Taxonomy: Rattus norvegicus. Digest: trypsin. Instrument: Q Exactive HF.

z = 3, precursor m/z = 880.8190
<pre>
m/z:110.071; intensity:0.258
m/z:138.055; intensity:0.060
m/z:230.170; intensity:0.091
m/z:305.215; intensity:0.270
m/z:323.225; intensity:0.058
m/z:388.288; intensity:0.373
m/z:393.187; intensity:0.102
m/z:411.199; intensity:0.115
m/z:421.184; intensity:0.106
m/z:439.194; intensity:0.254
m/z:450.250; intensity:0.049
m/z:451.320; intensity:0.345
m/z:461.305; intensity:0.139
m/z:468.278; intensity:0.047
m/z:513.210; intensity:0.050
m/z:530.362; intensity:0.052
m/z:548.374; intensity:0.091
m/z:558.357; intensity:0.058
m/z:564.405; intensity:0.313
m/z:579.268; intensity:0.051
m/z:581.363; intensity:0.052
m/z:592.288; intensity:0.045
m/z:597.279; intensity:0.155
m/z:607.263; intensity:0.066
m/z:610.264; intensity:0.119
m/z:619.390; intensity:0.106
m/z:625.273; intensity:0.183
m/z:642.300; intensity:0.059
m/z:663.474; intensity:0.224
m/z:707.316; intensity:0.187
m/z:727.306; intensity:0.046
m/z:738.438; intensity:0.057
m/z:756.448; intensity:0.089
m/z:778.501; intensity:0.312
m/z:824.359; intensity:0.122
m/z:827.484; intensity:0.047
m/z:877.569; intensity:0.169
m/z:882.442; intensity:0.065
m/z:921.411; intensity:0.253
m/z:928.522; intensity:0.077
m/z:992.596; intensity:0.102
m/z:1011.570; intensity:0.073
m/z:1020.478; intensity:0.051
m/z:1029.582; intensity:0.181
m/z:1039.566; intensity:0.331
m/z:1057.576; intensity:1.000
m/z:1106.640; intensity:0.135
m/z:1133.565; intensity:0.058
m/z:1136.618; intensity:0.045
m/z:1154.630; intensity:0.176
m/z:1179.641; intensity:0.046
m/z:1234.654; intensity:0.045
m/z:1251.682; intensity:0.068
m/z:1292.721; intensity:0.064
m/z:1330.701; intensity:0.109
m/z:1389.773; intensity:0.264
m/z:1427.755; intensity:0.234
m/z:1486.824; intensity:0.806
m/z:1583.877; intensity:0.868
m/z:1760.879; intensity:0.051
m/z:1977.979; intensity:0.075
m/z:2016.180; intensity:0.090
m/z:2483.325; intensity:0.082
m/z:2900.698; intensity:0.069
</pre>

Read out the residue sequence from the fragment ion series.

The neutral mass of the precursor (m/z 880.8190, 3+) is 2639.435 Da.

y series, read from the C-terminus, starting from water plus a proton (19.018):
y1 451.320: +432.302 = K(+304.21)
y2 564.405: +113.085 = L/I
y3 663.474: +99.069 = V
y4 778.501: +115.027 = D
y5 877.569: +99.068 = V
y6 992.596: +115.027 = D
y7 1106.640: +114.044 = N
y8 1292.721: +186.081 = W
y9 1389.773: +97.052 = P
y10 1486.824: +97.051 = P
y11 1583.877: +97.053 = P
y12 2016.180: +432.303 = K(+304.21)
Spacing between the final y ion and MH+: 624.26 = an unresolved gap

b ladder from the N-terminus, baseline proton = 1.007:
b 439.194: +438.187 = an unresolved gap
b 625.273: +186.079 = W
b 1057.576: +432.303 = K(+304.21)
b 1154.630: +97.054 = P
b 1251.682: +97.052 = P
b 1977.979: +726.297 = an unresolved gap
MH+ minus water minus the last b ion: 644.45 = an unresolved gap

Putting the steps together: (438.187 Da)WK[TMTpro]PPPWNDVDVLK[TMTpro]. This is not a full sequence. L stands for leucine or isoleucine, which have the same mass.

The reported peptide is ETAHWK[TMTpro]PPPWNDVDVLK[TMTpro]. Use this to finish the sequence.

- ETAH: calculated 438.186, observed 438.187
The whole peptide comes to 2639.436 Da, against 2639.435 measured.

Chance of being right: 99%
Labelled peaks: 110.071 = immonium H | 305.215 = intact tag | 411.199 = a4 | 421.184 = b4-H2O | 439.194 = b4 | 451.320 = y1 | 513.210 = internal-PWND | 530.362 = internal-K[TMTpro]P | 564.405 = y2 | 592.288 = internal-PPPWN | 597.279 = a5 | 607.263 = b5-H2O | 610.264 = internal-PPWND | 619.390 = internal-WK[TMTpro] | 625.273 = b5 | 663.474 = y3 | 707.316 = internal-PPPWND | 727.306 = internal-PWNDVD | 756.448 = internal-HWK[TMTpro] | 778.501 = y4 | 827.484 = internal-AHWK[TMTpro] | 877.569 = y5 | 882.442 = b12++ | 992.596 = y6 | 1029.582 = a6 | 1039.566 = b6-H2O | 1057.576 = b6 | 1106.640 = y7 | 1136.618 = b7-H2O | 1154.630 = b7 | 1234.654 = b8-NH3 | 1251.682 = b8 | 1292.721 = y8 | 1389.773 = y9 | 1486.824 = y10 | 1583.877 = y11 | 1977.979 = b14 | 2016.180 = y12